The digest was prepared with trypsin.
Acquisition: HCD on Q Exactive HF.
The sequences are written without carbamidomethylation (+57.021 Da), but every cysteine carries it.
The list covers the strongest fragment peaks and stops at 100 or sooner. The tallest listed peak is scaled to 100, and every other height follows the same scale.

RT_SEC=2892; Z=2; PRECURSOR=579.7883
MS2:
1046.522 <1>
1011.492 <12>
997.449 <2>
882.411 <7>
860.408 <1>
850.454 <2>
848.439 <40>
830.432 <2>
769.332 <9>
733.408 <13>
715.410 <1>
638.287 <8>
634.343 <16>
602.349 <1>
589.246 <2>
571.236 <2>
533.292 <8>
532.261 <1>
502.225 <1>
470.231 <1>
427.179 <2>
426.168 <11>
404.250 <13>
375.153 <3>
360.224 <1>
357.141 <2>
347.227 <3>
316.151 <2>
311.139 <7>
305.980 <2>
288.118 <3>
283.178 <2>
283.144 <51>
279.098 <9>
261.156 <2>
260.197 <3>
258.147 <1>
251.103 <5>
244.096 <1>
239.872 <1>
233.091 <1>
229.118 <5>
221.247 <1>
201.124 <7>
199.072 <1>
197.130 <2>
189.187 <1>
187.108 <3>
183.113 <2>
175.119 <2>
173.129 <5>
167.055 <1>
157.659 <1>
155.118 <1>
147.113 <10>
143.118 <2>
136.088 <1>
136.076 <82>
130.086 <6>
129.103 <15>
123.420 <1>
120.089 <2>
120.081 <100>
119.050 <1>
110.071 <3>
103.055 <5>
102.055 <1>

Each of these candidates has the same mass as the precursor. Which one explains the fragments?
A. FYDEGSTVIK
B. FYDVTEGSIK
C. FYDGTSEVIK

Option B.

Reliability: almost certain
Fragment assignments: 147.11 [y1], 260.20 [y2], 347.23 [y3], 404.25 [y4], 533.29 [y5], 634.34 [y6], 733.41 [y7], 848.44 [y8], 1011.49 [y9], 311.14 [b2], 426.17 [b3], 129.10 [y1-H2O], 130.09 [y1-NH3], 258.15 [y5-H2O(2+)], 715.41 [y7-H2O], 830.43 [y8-H2O], 283.14 [a2], 173.13 [internal VT-CO], 183.11 [internal VT-H2O], 201.12 [internal VT], 251.10 [internal YD-CO], 279.10 [internal YD], 288.12 [internal TEG], 316.15 [internal DVT], 375.15 [internal TEGS], 102.06 [imm. E], 120.08 [imm. F], 136.08 [imm. Y]